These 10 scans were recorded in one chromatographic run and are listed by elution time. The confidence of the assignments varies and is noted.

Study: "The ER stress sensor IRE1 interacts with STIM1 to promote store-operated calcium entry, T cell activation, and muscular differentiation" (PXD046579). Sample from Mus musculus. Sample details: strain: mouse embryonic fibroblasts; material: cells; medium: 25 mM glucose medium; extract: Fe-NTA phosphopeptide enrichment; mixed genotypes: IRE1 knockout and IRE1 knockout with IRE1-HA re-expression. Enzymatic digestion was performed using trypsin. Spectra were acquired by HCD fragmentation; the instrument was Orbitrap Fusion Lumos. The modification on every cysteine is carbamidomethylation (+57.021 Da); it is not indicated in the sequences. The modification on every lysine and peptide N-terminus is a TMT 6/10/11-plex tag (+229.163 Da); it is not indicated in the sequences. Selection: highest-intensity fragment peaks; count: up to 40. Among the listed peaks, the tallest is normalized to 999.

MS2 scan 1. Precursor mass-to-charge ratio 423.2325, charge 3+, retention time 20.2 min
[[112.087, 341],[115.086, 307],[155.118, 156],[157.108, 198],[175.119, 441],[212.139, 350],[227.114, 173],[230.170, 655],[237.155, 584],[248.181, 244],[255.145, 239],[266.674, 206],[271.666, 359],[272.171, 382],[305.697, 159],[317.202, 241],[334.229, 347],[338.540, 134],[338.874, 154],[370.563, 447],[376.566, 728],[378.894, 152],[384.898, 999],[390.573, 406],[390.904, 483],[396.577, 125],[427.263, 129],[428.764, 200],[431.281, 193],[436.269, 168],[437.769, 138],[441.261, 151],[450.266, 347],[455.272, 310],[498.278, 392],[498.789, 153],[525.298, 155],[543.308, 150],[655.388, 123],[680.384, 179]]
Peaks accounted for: cleaved tag at 230.170 | b(2)++ at 237.155 | precursor-H3PO4+++ 13C at 390.904 | y(1) at 175.119 | precursor-H3PO4+++ at 390.573 | y(4)-NH3 at 498.278 | y(2) at 272.171 | b(3)-H3PO4++ at 271.666 | imm. R-NH3 at 112.087 | b(1) at 317.202 | y(2)-NH3 at 255.145 | y(1)-H2O at 157.108 | y(5)-H2O++ at 305.697 | y(7)-H3PO4++ at 427.263
Matches:
1) SRS[Phospho]ISRPR	fairly confident
2) SRSIS[Phospho]RPR	doubtful
Positional isomers that this scan does not fully resolve.
Protein match: Serine/arginine-rich splicing factor 7 (Srsf7, Q8BL97)
Position in protein: 229-236

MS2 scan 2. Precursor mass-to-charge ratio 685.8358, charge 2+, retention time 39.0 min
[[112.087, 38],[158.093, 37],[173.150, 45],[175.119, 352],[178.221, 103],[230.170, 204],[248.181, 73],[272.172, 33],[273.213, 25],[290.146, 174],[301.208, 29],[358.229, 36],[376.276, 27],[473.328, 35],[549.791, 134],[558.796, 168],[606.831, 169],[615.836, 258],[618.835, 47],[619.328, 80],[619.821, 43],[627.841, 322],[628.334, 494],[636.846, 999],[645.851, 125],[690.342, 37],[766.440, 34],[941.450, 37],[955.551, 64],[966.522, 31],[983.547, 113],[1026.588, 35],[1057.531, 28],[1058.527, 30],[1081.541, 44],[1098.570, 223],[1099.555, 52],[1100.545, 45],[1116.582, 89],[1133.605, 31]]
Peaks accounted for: precursor-H3PO4++ at 636.846 | y(1) at 175.119 | b(9)-H3PO4 at 1098.570 | cleaved tag at 230.170 | y(2) at 290.146 | b(9)-H3PO4++ at 549.791 | b(8)-H3PO4 at 983.547 | imm. R-NH3 at 112.087 | y(1)-NH3 at 158.093 | y(6) at 690.342 | b(2) at 358.229 | b(1) at 301.208 | a(1) at 273.213
Matches:
1) AGS[Phospho]RLSAEDR	fairly confident
Protein match: Syntaxin-12 (Stx12, Q9ER00)
Position in protein: 137-146

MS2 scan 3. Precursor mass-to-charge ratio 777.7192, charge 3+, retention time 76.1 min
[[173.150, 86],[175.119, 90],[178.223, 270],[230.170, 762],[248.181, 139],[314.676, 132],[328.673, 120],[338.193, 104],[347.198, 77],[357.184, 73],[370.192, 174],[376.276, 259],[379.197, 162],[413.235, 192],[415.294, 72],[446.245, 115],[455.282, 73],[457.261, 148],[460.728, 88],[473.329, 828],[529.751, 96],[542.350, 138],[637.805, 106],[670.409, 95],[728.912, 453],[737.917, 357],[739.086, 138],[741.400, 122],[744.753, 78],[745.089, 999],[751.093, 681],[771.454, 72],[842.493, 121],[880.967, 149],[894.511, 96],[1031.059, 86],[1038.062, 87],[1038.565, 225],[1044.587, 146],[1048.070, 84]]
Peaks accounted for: y(2) at 473.329 | cleaved tag at 230.170 | y(1) at 376.276 | b(5)-H2O++ at 370.192 | b(5)++ at 379.197 | y(3)-H3PO4 at 542.350 | y(6)-H3PO4 at 842.493 | b(4)++ at 328.673 | b(10)-H2O++ at 637.805 | y(4)-H3PO4 at 670.409 | b(6)++ at 460.728 | b(3)-CH4SO at 455.282 | y(5)-H3PO4 at 771.454
Matches:
1) AAM[Oxidation]HTYSSPTVATQS[Phospho]PK	confident
Protein match: Probable ATP-dependent RNA helicase DDX20 (Ddx20, Q9JJY4)
Position in protein: 458-474

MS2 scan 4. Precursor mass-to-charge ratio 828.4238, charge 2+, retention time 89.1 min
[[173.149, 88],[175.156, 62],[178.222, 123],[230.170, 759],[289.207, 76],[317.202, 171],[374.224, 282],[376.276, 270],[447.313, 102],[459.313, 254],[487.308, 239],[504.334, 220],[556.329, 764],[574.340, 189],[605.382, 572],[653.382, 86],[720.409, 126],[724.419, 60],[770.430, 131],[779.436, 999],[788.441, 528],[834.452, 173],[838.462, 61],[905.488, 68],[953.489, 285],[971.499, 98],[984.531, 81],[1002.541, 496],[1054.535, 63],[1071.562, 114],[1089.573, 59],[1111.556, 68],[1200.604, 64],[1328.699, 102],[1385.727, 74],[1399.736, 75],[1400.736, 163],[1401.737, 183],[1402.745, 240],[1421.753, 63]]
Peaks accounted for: precursor-H3PO4++ at 779.436 | b(4)-H3PO4 at 556.329 | cleaved tag at 230.170 | y(4) at 605.382 | y(8) at 1002.541 | b(8)-H3PO4 at 953.489 | b(2) at 374.224 | y(1) at 376.276 | a(3) at 459.313 | b(3) at 487.308 | y(3) at 504.334 | y(6) at 834.452 | b(1) at 317.202 | y(5) at 720.409 | y(9)-H3PO4 at 1071.562 | y(2) at 447.313 | b(5)-H3PO4 at 653.382 | y(8)-H2O at 984.531 | a(1) at 289.207 | y(7) at 905.488 | b(10)-H3PO4 at 1111.556 | b(9)-H3PO4 at 1054.535 | b(7)-H3PO4 at 838.462 | b(6)-H3PO4 at 724.419
Matches:
1) SGLS[Phospho]PANDTGAK	confident
Protein match: Glycylpeptide N-tetradecanoyltransferase 1 (Nmt1, O70310)
Position in protein: 44-55

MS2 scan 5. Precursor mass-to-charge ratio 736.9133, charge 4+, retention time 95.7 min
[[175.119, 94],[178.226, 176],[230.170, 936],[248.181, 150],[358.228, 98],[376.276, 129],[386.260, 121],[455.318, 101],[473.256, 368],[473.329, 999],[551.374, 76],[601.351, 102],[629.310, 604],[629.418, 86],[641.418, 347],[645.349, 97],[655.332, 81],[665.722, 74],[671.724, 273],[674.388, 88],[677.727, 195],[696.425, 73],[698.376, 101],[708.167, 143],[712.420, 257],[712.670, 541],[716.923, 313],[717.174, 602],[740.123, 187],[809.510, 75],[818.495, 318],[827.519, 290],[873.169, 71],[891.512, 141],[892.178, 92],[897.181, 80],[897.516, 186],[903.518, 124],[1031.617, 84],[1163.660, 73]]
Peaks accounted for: y(2) at 473.329 | cleaved tag at 230.170 | b(4)-H3PO4 at 629.310 | precursor-H3PO4++++ 13C at 712.670 | b(2) at 473.256 | y(8)++ at 641.418 | y(11)++ at 818.495 | y(6) at 827.519 | precursor-H3PO4++++ at 712.420 | y(14)+++ at 740.123 | y(1) at 376.276 | y(2)-H2O at 455.318 | b(1) at 358.228 | y(4) at 629.418 | b(7)++ at 655.332 | y(6)-H2O at 809.510
Matches:
1) QDSS[Phospho]PQKPQEPKPTGVPK	leaning
2) QDS[Phospho]SPQKPQEPKPTGVPK	doubtful
Positional isomers that this scan does not fully resolve.

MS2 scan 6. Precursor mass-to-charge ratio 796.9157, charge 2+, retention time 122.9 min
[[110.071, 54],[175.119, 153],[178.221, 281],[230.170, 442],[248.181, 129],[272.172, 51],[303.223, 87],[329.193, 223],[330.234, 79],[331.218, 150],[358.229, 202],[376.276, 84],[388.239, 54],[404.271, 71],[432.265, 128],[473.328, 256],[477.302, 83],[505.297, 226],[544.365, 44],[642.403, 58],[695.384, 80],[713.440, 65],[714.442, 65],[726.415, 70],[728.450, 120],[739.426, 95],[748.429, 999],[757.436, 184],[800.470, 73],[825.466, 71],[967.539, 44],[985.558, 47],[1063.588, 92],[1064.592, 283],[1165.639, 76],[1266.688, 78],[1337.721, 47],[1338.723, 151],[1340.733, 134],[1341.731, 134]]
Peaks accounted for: cleaved tag at 230.170 | y(3) at 329.193 | y(1) at 175.119 | b(1) at 331.218 | b(2) at 432.265 | y(11)-H3PO4 at 1063.588 | a(1) at 303.223 | y(7)-H3PO4 at 695.384 | b(6) at 800.470 | a(2) at 404.271 | b(5) at 713.440 | b(4) at 642.403
Matches:
1) TTPLASPSLS[Phospho]PGR	leaning
2) TTPLASPS[Phospho]LSPGR	doubtful
Positional isomers that this scan does not fully resolve.
Protein match: Protein ELYS (Ahctf1, Q8CJF7)
Position in protein: 1209-1221

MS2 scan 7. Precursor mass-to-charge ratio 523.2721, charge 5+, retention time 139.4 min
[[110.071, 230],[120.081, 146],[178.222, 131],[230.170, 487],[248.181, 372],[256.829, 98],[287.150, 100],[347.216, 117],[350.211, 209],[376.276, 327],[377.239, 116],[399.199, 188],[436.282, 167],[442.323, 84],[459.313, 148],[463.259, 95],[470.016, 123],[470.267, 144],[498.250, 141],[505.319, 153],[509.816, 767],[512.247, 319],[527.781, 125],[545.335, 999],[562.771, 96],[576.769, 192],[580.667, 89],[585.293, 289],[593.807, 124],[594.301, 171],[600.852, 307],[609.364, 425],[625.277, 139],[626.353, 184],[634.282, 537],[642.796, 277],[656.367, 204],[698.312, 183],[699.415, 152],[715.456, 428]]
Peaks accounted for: y(7)++ at 545.335 | y(6)++ at 509.816 | b(8)++ at 634.282 | cleaved tag at 230.170 | y(4) at 715.456 | y(8)++ at 609.364 | y(1) at 376.276 | b(6)++ at 512.247 | y(8)-NH3++ at 600.852 | b(8)-H3PO4++ at 585.293 | b(4)-H3PO4++ at 350.211 | b(7)++ at 576.769 | b(4)++ at 399.199 | b(9)++ at 698.312 | y(5)++ at 436.282 | y(2) at 505.319 | b(4)-H3PO4 at 699.415 | imm. F at 120.081 | b(8)-H2O++ at 625.277 | b(7)-H3PO4++ at 527.781 | b(1) at 377.239 | b(6)-H3PO4++ at 463.259
Matches:
1) FPRS[Phospho]PEEDQQAFRPLEK	confident
Protein match: Nestin (Nes, Q6P5H2)
Position in protein: 685-701

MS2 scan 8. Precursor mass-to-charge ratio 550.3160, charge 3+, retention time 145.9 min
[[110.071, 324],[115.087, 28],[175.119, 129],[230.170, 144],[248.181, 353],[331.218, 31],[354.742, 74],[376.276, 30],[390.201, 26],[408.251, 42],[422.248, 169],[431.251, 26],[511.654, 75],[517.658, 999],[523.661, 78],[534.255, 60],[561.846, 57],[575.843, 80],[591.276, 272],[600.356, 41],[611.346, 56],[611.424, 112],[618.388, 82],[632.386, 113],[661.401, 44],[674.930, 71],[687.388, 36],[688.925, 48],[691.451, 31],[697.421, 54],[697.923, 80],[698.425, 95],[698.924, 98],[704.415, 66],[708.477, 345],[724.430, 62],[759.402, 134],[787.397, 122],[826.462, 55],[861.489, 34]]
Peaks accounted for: precursor-H3PO4+++ at 517.658 | y(6) at 708.477 | b(6)-H3PO4++ at 422.248 | cleaved tag at 230.170 | y(1) at 175.119 | b(10)-H3PO4++ at 632.386 | y(5) at 611.424 | b(9)-H3PO4++ at 575.843 | y(6)++ at 354.742 | b(11)-H3PO4++ at 688.925 | b(4)-H3PO4 at 600.356 | b(5)-H3PO4 at 687.388 | b(1) at 331.218 | y(6)-NH3 at 691.451
Matches:
1) TLS[Phospho]SSRPPLLLR	tentative
2) TLSS[Phospho]SRPPLLLR	doubtful
3) TLSSS[Phospho]RPPLLLR	doubtful
4) T[Phospho]LSSSRPPLLLR	doubtful
Positional isomers that this scan does not fully resolve.
Protein match: Eukaryotic elongation factor 2 kinase (Eef2k, O08796)
Position in protein: 363-374

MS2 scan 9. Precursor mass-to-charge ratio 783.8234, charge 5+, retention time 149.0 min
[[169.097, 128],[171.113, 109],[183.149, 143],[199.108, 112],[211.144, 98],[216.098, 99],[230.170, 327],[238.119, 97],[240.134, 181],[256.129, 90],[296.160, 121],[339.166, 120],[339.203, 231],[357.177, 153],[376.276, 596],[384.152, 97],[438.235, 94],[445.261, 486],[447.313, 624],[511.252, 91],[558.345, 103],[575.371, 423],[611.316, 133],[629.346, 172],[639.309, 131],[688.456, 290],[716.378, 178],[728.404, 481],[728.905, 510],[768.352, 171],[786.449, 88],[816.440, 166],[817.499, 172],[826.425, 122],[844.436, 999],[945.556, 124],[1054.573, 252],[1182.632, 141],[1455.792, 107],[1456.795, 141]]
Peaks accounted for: b(6) at 844.436 | y(2) at 447.313 | y(1) at 376.276 | y(11)++ 13C at 728.905 | b(2) at 445.261 | y(11)++ at 728.404 | y(3) at 575.371 | cleaved tag at 230.170 | y(4) at 688.456 | b(8) at 1054.573 | QPL internal at 339.203 | PAA internal at 240.134 | b(5) at 716.378 | y(5) at 817.499 | b(4) at 629.346 | a(6) at 816.440 | PSAT internal at 357.177 | PL-CO internal at 183.149 | y(11) 13C at 1456.795 | b(9) at 1182.632 | PLQSGQ internal at 611.316 | PPTSQQ internal at 639.309 | PA internal at 169.097 | y(6) at 945.556 | b(6)-H2O at 826.425 | PTP internal at 296.160 | TP internal at 199.108 | TP-CO internal at 171.113 | y(11) at 1455.792 | y(3)-NH3 at 558.345 | SQ internal at 216.098 | PL internal at 211.144 | PSA-H2O internal at 238.119 | PTPAA internal at 438.235 | PPTSQ internal at 511.252 | PSA internal at 256.129
Matches:
1) SQPSSQPLQSGQVLPSATPTPAAPPTSQQELQAK	fairly confident
Protein match: Nuclear receptor coactivator 5 (Ncoa5, Q91W39)
Position in protein: 401-434

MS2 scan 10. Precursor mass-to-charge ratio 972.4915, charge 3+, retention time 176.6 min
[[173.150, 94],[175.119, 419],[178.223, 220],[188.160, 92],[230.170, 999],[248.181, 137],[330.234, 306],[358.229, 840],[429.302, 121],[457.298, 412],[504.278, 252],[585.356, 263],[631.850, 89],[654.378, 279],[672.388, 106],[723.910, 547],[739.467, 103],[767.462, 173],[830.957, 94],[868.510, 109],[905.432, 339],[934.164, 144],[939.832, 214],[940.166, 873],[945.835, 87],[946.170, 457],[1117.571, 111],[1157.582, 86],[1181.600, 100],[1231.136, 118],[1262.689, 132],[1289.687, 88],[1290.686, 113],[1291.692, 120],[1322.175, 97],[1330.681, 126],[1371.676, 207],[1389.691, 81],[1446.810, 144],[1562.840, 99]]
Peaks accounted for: cleaved tag at 230.170 | b(1) at 358.229 | y(11)++ at 723.910 | y(1) at 175.119 | b(2) at 457.298 | y(8) at 905.432 | a(1) at 330.234 | b(4)-H2O at 654.378 | b(3) at 585.356 | y(4) at 504.278 | precursor-H3PO4+++ at 939.832 | b(10)-H3PO4 at 1371.676 | b(5)-H2O at 767.462 | y(11) at 1446.810 | y(9) at 1262.689 | a(2) at 429.302 | b(6)-H3PO4 at 868.510 | b(4) at 672.388 | y(13)++ at 830.957 | y(9)++ at 631.850 | b(8)-H3PO4 at 1157.582
Matches:
1) QVQSLT[Phospho]CEVDALKGTNESLER	leaning
2) QVQS[Phospho]LTCEVDALKGTNESLER	doubtful
Positional isomers that this scan does not fully resolve.
Protein match: Vimentin (Vim, P20152)
Position in protein: 322-342